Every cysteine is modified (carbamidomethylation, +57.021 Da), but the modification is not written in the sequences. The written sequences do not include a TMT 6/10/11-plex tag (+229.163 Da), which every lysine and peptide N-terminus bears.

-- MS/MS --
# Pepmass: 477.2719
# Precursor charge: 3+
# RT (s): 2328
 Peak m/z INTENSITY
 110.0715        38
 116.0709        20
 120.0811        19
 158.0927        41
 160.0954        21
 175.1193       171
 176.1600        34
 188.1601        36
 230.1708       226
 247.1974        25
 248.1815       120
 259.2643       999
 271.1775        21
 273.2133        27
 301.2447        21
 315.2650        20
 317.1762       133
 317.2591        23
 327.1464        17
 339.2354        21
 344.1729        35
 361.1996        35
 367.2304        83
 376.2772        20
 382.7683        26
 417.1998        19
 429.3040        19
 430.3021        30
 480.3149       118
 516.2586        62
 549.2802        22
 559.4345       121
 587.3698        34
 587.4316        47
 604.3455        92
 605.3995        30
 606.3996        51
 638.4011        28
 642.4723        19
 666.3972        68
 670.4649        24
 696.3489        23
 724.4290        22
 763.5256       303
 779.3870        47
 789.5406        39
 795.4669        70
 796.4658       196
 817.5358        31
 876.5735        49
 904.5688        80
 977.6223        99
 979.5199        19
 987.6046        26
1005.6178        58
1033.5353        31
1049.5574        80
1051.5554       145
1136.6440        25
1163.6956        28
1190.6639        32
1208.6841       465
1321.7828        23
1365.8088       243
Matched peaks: 120.08 [F immonium] | 158.09 [y1-NH3] | 175.12 [y1] | 230.17 [intact tag] | 344.17 [y2-NH3] | 361.20 [y2] | 549.28 [y4] | 559.43 [a1] | 587.43 [b1] | 670.46 [b2-CH4SO] | 696.35 [y5] | 779.39 [y6-CH4SO] | 817.54 [b3-CH4SO] | 904.57 [b4-CH4SO] | 1005.62 [b5-CH4SO]
Proposed peptide: KM[Oxidation]FSTWR [very likely]
Modifications: oxidation on M2
Molecular formula: C60[13C]8H106N14[15N]2O15S
Theoretical neutral mass: 1428.7953 Da
Error: -1.0 ppm
Intensity explained: 19%
Bonds covered: 5 of 6
Protein match: L-threonine 3-dehydrogenase (tdh, O31776)
Organism: Bacillus subtilis
Precursor neutral mass: 1428.794 Da

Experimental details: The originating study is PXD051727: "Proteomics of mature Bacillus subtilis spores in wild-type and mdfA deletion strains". The sample originates from Bacillus subtilis PY79. Experimental condition: strain: PY79; material: mature spores; extract: high pH reversed-phase peptide fraction; fraction: 8. Digestion protease: trypsin. Data acquired on Orbitrap Fusion.